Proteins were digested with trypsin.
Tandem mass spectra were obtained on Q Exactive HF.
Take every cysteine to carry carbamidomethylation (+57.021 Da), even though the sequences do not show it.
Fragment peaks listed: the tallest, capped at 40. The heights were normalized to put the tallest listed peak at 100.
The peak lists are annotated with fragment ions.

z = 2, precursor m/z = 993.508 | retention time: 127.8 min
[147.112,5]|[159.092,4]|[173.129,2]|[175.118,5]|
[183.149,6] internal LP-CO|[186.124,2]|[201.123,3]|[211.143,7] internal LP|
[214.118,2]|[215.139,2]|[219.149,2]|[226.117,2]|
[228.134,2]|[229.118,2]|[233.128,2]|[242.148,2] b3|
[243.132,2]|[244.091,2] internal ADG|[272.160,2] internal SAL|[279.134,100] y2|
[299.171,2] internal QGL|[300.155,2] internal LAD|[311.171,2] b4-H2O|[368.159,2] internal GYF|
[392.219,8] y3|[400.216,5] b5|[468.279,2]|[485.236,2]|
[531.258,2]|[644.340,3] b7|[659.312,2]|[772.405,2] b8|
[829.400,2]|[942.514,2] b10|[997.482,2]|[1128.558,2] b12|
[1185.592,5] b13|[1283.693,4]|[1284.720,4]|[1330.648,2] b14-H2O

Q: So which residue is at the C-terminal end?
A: The residue is tyrosine (Y).

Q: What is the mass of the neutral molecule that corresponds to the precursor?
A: 1985.001 Da, where the mass equals 2 times (m/z − 1.00728).

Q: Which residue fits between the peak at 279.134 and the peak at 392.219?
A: Observed difference: 113.085. Matching residue: leucine or isoleucine (L/I). Residue mass: 113.084.

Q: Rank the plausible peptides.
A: LGASALMQGLADGYFVLPY - high, 98%